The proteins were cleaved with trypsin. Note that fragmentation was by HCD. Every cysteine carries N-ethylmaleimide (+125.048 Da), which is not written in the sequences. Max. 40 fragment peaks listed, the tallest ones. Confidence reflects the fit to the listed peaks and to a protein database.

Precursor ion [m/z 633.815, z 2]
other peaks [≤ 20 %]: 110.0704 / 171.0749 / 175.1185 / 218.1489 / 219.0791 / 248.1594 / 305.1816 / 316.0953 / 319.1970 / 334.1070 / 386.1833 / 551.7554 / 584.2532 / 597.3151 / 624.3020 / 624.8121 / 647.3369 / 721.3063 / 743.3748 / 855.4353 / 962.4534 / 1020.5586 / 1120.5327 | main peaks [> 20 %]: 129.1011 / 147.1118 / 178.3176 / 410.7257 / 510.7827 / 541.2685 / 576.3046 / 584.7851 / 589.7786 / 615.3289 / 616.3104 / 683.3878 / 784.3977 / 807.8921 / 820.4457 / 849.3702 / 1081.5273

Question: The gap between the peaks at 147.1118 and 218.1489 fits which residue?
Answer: The residue mass of alanine (A) is 71.0371, which matches the gap of 71.0371.

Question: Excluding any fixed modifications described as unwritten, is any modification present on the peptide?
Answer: No modifications to list.

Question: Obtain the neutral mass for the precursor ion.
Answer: By the relation M = (m/z − 1.00728) × 2, M is 1265.615 Da.

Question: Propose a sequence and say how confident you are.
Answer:
* DMSIHHQLSAK	firm

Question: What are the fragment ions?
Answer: y1 = 147.1118; y2 = 218.1489; y3 = 305.1816; y6 = 683.3878; y7 = 820.4457; y7++ = 410.7257; y9 = 1020.5586; y9++ = 510.7827; y10++ = 576.3046; b3 = 334.1070; b5 = 584.2532; b6 = 721.3063; b7 = 849.3702; b8 = 962.4534; b10 = 1120.5327; y1-H2O = 129.1011; b3-H2O = 316.0953; b10-H2O++ = 551.7554; a2 = 219.0791; precursor-H2O++ = 624.8121; imm(H) = 110.0704